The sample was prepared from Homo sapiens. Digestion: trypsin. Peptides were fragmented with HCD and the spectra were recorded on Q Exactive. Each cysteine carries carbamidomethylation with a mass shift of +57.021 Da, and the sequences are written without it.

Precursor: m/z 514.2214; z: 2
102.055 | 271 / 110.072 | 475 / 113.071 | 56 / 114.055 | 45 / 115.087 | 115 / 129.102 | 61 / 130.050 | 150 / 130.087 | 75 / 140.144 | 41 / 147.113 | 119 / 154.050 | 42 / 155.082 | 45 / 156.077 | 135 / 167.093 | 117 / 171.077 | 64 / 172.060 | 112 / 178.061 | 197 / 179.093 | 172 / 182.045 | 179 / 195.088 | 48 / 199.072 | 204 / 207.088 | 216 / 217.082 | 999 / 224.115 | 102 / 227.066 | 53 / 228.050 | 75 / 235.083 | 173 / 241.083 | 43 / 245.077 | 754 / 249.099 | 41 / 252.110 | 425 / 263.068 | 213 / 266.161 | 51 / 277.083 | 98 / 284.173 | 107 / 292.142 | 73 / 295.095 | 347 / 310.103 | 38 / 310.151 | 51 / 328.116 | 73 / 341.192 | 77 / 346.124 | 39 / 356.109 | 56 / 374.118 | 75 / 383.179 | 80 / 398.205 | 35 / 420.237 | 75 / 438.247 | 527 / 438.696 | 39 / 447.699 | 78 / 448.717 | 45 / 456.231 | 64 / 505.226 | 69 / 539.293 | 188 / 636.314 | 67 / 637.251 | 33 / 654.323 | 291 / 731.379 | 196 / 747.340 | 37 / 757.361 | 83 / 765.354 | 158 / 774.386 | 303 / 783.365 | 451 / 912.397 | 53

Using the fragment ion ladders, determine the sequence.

Precursor at m/z 514.2214 and 2+, hence neutral mass 1026.428 Da.

Stepping through the y ions from the C-terminus, beginning from water plus a proton (19.018):
y1 147.113: +128.095 = K
y2 284.173: +137.060 = H
y3 341.192: +57.019 = G
y4 438.247: +97.055 = P
y5 539.293: +101.046 = T
y6 654.323: +115.030 = D
y7 783.365: +129.042 = E
y8 912.397: +129.032 = E
Whole peptide (MH+) minus the last y ion: 115.04 = D

Starting from a proton (1.007), the b series reads from the N-terminus:
b2 245.077: +244.070 = a gap that fits D + E, or M(+15.99) + P (order open)
b3 374.118: +129.041 = E

Match = DEEDTPGHK, mass (calc.) = 1026.425 Da.

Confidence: very high
Matched peaks: immonium E = 102.055; immonium H = 110.072; y1-H2O = 129.102; y1-NH3 = 130.087; y1 = 147.113; int(PG) = 155.082; int(GH-CO) = 167.093; int(GH) = 195.088; a2 = 217.082; b2-H2O = 227.066; b2 = 245.077; y2-H2O = 266.161; y2 = 284.173; int(PGH) = 292.142; y3 = 341.192; a3 = 346.124; b3-H2O = 356.109; b3 = 374.118; y7-H2O^2 = 383.179; y4-H2O = 420.237; y4 = 438.247; y8-H2O^2 = 447.699; y5 = 539.293; y6-H2O = 636.314; y6 = 654.323; y7-H2O = 765.354; y7 = 783.365; y8 = 912.397